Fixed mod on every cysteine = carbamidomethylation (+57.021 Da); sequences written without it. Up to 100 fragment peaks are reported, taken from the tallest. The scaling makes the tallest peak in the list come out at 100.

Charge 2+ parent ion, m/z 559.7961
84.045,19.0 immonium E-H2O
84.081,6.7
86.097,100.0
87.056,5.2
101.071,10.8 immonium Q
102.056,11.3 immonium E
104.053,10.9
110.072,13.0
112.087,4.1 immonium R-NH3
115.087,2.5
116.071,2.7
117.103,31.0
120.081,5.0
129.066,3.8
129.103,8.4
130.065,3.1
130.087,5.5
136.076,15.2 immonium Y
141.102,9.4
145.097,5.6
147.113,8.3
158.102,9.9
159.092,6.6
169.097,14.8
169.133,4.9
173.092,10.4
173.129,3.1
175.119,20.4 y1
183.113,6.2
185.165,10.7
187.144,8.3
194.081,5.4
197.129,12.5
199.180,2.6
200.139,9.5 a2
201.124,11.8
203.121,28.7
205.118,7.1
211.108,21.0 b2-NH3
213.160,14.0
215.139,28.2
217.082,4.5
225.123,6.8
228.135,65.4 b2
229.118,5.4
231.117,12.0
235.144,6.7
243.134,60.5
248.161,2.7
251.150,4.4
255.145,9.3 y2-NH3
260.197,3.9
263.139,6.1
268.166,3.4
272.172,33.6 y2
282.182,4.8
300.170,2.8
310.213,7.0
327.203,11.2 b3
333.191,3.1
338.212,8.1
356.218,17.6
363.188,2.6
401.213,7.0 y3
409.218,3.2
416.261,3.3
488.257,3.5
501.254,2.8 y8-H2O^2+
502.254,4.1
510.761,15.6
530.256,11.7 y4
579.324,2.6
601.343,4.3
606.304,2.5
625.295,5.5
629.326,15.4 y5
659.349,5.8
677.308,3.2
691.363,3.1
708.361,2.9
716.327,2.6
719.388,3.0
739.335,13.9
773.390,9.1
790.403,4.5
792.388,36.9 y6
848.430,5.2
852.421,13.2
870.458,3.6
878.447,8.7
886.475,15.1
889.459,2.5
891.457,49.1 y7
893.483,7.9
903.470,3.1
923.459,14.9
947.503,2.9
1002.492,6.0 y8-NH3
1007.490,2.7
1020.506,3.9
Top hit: VQVYVEEPR
Probability correct: 0.99
PTMs: none | Molecular formula: C50H79N13O16 | Intensity explained: 33% | Bond coverage: 7 of 8 | Order not shown by the fragments: V1-Q2

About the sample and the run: For digestion, trypsin was used. The experiment used HCD for fragmentation.